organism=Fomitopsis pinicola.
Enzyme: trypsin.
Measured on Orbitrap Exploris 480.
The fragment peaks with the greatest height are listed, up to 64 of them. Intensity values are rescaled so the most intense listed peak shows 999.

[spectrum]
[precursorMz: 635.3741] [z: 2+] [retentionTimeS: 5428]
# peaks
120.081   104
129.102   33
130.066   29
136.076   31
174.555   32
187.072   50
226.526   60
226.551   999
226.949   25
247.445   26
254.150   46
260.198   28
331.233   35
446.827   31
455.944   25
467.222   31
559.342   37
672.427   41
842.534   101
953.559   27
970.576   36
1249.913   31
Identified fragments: 260.198 (y2 +LK) | 331.233 (y3 +A) | 559.342 (y5 +EV) | 672.427 (y6 +I) | 842.534 (y8 +GL) | 970.576 (y9 +Q) | 187.072 (b2 +EG) | 129.102 (y1-H2O) | 953.559 (y9-NH3) | 467.222 (b5-H2O)
Putative peptide: EGLQGLIEVALK
ID confidence: 0.99
Modified residues: none
Cleavages seen: 7 of 11
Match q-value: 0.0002
From protein: phosphoglucomutase (alpha-D-glucose-1,6-bisphosphate-dependent) (FOMPIDRAFT_1022996, S8EFE5)
Protein positions: 538-549
Precursor neutral mass: 1268.734 Da